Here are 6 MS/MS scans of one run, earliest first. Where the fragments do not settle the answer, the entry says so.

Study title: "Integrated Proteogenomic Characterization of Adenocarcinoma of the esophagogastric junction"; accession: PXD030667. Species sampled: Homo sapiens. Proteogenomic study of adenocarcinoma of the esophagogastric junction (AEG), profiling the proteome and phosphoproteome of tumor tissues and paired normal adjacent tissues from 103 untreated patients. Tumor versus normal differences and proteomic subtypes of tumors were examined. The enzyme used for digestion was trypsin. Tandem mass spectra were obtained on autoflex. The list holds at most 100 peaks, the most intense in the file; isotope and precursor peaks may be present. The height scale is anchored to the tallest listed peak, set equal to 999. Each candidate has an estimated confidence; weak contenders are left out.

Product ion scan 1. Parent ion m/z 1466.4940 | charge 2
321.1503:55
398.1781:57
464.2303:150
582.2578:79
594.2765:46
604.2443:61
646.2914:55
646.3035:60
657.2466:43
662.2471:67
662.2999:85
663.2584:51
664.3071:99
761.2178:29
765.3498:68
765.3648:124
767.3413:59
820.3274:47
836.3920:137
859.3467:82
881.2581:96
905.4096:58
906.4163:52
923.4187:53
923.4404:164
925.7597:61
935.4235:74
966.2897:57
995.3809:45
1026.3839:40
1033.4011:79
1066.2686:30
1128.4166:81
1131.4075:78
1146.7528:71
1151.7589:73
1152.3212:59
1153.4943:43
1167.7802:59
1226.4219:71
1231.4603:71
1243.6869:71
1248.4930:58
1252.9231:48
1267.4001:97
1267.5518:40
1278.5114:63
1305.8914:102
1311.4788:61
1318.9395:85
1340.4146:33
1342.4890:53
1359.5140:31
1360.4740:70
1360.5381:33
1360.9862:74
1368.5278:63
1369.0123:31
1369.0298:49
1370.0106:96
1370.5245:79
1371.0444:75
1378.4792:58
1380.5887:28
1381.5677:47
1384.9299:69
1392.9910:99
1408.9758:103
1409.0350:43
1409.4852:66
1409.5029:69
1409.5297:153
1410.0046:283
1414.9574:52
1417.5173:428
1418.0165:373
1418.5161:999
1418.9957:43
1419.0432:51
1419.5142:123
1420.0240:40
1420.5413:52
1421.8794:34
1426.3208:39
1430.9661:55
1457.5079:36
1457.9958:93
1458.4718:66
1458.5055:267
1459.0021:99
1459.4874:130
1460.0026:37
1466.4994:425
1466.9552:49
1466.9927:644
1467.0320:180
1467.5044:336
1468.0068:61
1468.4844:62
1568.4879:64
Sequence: NYAES[Phospho]DHS[Phospho]EDEDNDNNSATAEESTK (confidence 65%) or NY[Phospho]AESDHS[Phospho]EDEDNDNNSATAEESTK (confidence 15%) or NY[Phospho]AES[Phospho]DHSEDEDNDNNSATAEESTK (confidence 5%)
The site of the modification is ambiguous.
Neutral mass: 2930.973 Da
Peak annotations (best match): 464.2303 is y4, 664.3071 is y6, 765.3648 is y7, 836.3920 is y8, 923.4404 is y9, 1380.5887 is y13, 1409.5029 is y24(2+), 646.3035 is y6-18, 905.4096 is y9-18, 1318.9395 is y23-18(2+), 1360.4740 is y24-98(2+), 662.2471 is b6-98, 966.2897 is b8-98, 1568.4879 is b13-98, 1384.9299 is b24-17(2+), 321.1503 is a3, 1417.5173 is p-98(2+), 1457.5079 is p-18(2+), 1457.9958 is p-17(2+), 1466.4994 is p(2+), 906.4163 is y9-18 isotope, 1360.9862 is y24-98(2+) isotope, 1418.0165 is p-98(2+) isotope, 1418.5161 is p-98(2+) 2nd isotope, 1458.5055 is p-17(2+) isotope, 1459.0021 is p-17(2+) 2nd isotope, 1466.9927 is p(2+) isotope, 1467.5044 is p(2+) 2nd isotope, 1468.0068 is p(2+) 3rd isotope

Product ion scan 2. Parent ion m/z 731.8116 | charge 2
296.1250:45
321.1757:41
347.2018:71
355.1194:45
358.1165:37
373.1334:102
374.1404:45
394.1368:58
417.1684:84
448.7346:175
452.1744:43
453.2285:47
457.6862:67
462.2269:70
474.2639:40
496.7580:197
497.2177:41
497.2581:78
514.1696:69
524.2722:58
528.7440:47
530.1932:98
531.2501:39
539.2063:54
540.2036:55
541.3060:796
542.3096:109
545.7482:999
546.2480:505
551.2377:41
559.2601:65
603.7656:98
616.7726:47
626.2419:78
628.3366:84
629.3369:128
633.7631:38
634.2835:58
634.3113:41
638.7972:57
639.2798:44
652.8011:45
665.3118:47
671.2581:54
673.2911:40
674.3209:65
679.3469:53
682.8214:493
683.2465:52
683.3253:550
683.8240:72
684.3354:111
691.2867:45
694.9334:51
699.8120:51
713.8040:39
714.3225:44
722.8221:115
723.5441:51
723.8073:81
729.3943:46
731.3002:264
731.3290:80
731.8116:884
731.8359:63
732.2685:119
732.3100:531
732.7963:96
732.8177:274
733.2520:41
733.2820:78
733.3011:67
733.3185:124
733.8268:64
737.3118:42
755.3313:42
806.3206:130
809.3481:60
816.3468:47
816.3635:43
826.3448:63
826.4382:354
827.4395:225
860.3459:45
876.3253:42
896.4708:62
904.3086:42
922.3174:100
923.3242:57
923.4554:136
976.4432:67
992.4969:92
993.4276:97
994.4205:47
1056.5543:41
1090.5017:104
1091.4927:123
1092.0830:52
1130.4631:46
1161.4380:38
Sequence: ADADPS[Phospho]PTSPPTAR (confidence 99%)
Cleavages seen: 7 of 13
Neutral mass: 1461.609 Da
Peak annotations: 347.2018 is y3, 541.3060 is y5, 628.3366 is y6, 729.3943 is y7, 826.4382 is y8, 993.4276 is y9, 497.2177 is y9(2+), 1090.5017 is y10, 545.7482 is y10(2+), 373.1334 is b4, 922.3174 is b9, 524.2722 is y5-17, 992.4969 is y10-98, 496.7580 is y10-98(2+), 355.1194 is b4-18, 452.1744 is b5-18, 539.2063 is b6-98, 737.3118 is b8-98, 904.3086 is b9-18, 682.8214 is p-98(2+), 731.8116 is p(2+), 374.1404 is b4 isotope, 497.2581 is y10-98(2+) isotope, 542.3096 is y5 isotope, 546.2480 is y10(2+) isotope, 683.3253 is p-98(2+) isotope, 683.8240 is p-98(2+) 2nd isotope, 732.3100 is p(2+) isotope, 732.8177 is p(2+) 2nd isotope, 827.4395 is y8 isotope, 923.3242 is b9 isotope

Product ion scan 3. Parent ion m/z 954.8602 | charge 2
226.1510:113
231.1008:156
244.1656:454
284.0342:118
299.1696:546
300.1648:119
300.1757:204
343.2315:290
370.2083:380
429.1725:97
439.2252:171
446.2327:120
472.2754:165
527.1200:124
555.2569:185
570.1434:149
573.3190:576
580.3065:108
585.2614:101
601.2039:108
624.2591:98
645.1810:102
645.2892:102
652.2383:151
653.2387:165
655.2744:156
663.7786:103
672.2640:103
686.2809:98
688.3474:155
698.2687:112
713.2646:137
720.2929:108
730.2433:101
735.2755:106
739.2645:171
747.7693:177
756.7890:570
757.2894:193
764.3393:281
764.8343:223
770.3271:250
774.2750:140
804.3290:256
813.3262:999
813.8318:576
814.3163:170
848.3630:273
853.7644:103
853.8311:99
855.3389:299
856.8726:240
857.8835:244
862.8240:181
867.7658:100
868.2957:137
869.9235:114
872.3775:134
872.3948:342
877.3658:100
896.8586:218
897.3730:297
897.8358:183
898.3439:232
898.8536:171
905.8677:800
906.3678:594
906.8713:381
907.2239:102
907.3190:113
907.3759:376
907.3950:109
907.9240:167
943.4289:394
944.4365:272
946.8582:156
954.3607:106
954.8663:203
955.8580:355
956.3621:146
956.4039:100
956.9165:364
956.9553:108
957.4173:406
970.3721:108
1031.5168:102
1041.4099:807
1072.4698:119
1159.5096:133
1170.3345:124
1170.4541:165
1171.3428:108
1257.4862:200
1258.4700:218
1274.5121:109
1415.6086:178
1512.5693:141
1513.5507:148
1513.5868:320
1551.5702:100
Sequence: NAIAS[Phospho]DSEADS[Phospho]DTEVPK (confidence 99%)
Cleavages seen: 13 of 16
Neutral mass: 1907.706 Da
Peak annotations: 244.1656 is y2, 343.2315 is y3, 472.2754 is y4, 573.3190 is y5, 688.3474 is y6, 855.3389 is y7, 970.3721 is y8, 1041.4099 is y9, 1170.4541 is y10, 1257.4862 is y11, 897.8358 is y16(2+), 299.1696 is b3, 370.2083 is b4, 652.2383 is b6, 739.2645 is b7, 868.2957 is b8, 872.3948 is y8-98, 943.4289 is y9-98, 1072.4698 is y10-98, 1159.5096 is y11-98, 1512.5693 is y14-98, 756.7890 is y14-98(2+), 813.3262 is y15-98(2+), 439.2252 is b5-98, 770.3271 is b8-98, 905.8677 is p-98(2+), 300.1757 is b3 isotope, 757.2894 is y14-98(2+) isotope, 813.8318 is y15-98(2+) isotope, 898.3439 is y16(2+) isotope, 898.8536 is y16(2+) 2nd isotope, 906.3678 is p-98(2+) isotope, 906.8713 is p-98(2+) 2nd isotope, 907.3759 is p-98(2+) 3rd isotope, 944.4365 is y9-98 isotope

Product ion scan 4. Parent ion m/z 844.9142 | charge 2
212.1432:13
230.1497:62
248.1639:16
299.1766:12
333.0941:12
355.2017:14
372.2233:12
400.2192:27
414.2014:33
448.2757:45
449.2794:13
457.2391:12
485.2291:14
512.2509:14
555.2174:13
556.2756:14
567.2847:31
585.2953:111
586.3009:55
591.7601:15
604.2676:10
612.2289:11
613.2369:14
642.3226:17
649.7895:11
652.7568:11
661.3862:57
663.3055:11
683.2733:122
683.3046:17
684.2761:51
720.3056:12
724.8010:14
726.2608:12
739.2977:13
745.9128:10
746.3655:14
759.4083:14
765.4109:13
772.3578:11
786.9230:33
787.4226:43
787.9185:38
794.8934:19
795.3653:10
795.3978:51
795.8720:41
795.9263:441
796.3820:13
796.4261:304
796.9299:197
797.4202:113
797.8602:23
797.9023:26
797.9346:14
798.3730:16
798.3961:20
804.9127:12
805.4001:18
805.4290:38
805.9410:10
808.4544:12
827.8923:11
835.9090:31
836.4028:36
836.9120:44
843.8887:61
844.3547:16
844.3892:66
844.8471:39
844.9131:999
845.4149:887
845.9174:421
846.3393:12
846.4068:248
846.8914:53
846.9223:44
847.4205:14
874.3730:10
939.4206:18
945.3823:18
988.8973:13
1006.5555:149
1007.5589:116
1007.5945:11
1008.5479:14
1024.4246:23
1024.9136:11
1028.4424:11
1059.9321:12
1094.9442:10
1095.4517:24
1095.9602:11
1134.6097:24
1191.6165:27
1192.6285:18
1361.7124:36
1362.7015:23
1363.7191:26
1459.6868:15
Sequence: TKS[Phospho]TGGAPTFNVTVTK (confidence 85%) or TKST[Phospho]GGAPTFNVTVTK (confidence 15%)
The site of the modification is ambiguous.
Cleavages seen: 7 of 15
Neutral mass: 1687.814 Da
Peak annotations (best match): 248.1639 is y2, 448.2757 is y4, 661.3862 is y6, 808.4544 is y7, 1006.5555 is y9, 1134.6097 is y11, 1459.6868 is y14, 230.1497 is b2, 555.2174 is b5, 683.2733 is b7, 1028.4424 is b10, 1361.7124 is y14-98, 400.2192 is b4-98, 457.2391 is b5-98, 585.2953 is b7-98, 795.9263 is p-98(2+), 835.9090 is p-18(2+), 836.4028 is p-17(2+), 844.9131 is p(2+), 449.2794 is y4 isotope, 586.3009 is b7-98 isotope, 684.2761 is b7 isotope, 796.4261 is p-98(2+) isotope, 796.9299 is p-98(2+) 2nd isotope, 836.9120 is p-17(2+) isotope, 845.4149 is p(2+) isotope, 845.9174 is p(2+) 2nd isotope, 1007.5589 is y9 isotope

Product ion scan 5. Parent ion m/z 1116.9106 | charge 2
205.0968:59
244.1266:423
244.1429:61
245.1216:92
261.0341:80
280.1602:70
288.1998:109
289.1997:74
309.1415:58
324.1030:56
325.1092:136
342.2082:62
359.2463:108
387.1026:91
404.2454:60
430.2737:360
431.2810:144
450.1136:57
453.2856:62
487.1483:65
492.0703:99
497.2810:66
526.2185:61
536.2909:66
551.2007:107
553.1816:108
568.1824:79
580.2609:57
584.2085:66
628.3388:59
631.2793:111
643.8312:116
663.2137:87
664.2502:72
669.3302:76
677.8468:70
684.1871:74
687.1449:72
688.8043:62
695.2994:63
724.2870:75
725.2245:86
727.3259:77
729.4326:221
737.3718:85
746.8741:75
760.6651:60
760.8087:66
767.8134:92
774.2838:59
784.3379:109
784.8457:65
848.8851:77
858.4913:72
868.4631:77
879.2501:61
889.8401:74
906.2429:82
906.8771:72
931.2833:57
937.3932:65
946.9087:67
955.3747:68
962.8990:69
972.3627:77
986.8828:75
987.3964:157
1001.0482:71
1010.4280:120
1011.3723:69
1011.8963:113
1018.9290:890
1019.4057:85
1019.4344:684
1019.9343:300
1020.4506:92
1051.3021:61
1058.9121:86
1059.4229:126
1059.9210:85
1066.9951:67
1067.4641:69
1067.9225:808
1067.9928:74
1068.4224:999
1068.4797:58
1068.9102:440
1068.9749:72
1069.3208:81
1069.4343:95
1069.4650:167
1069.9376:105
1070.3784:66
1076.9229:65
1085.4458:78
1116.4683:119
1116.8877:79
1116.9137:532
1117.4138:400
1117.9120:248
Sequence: YC[Carbamidomethyl]DEDS[Phospho]DS[Phospho]DKEWIAALR (confidence 90%)
Cleavages seen: 7 of 16
Neutral mass: 2231.807 Da
Peak annotations: 288.1998 is y2, 359.2463 is y3, 430.2737 is y4, 729.4326 is y6, 858.4913 is y7, 955.3747 is y15(2+), 324.1030 is b2, 568.1824 is b4, 342.2082 is y3-17, 784.3379 is y13-98(2+), 848.8851 is y14-98(2+), 1067.9225 is p-98(2+), 1116.9137 is p(2+), 431.2810 is y4 isotope, 784.8457 is y13-98(2+) isotope, 1068.4224 is p-98(2+) isotope, 1117.4138 is p(2+) isotope, 1117.9120 is p(2+) 2nd isotope

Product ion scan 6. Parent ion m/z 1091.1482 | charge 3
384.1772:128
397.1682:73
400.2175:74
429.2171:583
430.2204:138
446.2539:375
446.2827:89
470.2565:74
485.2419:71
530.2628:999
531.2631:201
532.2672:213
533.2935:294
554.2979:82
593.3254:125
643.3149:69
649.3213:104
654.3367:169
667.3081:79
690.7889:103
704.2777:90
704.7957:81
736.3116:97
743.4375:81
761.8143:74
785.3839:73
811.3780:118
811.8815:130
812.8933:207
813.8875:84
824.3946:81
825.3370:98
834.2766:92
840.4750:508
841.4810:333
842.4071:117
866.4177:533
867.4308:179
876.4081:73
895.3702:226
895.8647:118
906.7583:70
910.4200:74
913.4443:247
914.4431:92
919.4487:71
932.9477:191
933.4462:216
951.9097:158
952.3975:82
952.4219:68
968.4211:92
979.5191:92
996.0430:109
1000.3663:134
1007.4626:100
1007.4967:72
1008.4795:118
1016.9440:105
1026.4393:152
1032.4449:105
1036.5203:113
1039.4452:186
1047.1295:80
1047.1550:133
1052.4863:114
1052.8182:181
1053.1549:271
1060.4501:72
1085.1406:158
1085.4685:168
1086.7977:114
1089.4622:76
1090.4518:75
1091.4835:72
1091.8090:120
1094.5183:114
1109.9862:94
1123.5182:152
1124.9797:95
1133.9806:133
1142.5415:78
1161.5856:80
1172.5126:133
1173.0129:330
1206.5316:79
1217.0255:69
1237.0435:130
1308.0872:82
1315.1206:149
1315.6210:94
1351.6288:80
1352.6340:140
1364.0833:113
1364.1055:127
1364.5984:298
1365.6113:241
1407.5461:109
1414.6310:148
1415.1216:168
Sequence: [Acetyl]-AALMTPGTGAPPAP[Oxidation]GDFS[Phospho]GEGSQGLPDPSPEPK (confidence 35%) or [Acetyl]-AALMTPGTGAP[Oxidation]PAPGDFS[Phospho]GEGSQGLPDPSPEPK (confidence 30%) or [Acetyl]-AALMTPGTGAPP[Oxidation]APGDFS[Phospho]GEGSQGLPDPSPEPK (confidence 10%) or [Acetyl]-AALM[Oxidation]TPGTGAPPAPGDFSGEGS[Phospho]QGLPDPSPEPK (confidence 5%)
The site of the modification is ambiguous.
Neutral mass: 3270.423 Da
Peak annotations (best match): 470.2565 is y4, 654.3367 is y6, 866.4177 is y8, 979.5191 is y9, 1036.5203 is y10, 429.2171 is b4, 530.2628 is b5, 785.3839 is b8, 842.4071 is b9, 913.4443 is b10, 1206.5316 is y24-18(2+), 824.3946 is b9-18, 1085.1406 is p-18(3+), 397.1682 is internal PDPS, 430.2204 is b4 isotope, 531.2631 is b5 isotope, 914.4431 is b10 isotope, 1085.4685 is p-18(3+) isotope